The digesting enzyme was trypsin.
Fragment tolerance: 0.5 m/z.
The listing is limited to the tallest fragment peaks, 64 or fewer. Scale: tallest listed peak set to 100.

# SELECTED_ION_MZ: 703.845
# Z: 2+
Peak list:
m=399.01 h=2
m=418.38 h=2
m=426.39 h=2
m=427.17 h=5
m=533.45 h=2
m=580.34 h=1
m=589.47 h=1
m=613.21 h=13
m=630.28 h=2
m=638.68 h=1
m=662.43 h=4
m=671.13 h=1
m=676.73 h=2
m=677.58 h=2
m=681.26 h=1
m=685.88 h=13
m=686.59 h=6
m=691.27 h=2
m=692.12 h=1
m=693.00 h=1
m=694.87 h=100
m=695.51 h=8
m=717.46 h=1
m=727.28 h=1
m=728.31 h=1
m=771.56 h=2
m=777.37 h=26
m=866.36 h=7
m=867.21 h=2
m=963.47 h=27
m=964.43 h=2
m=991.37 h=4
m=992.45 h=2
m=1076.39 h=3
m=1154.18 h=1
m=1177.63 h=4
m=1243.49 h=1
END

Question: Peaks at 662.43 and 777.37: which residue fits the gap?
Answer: Gap of 114.94 observed, consistent with residue mass 115.03 for aspartate (D).

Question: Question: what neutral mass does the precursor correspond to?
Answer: From (m/z − 1.00728) × 2 we get 1405.675 Da.

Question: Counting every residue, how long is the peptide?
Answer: It contains 12 residues.

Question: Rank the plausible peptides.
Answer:
1. QTTLWDEDSLAK (99%)

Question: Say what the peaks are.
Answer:
* 427.17 = b4-17
* 533.45 = y5
* 613.21 = b5-17
* 662.43 = y6
* 694.87 = precursor-18(2+)
* 777.37 = y7
* 963.47 = y8
* 964.43 = y8 13C
* 1076.39 = b9
* 1177.63 = y10

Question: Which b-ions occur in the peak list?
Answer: b9.

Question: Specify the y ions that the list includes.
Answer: y5, y6, y7, y8 and y10.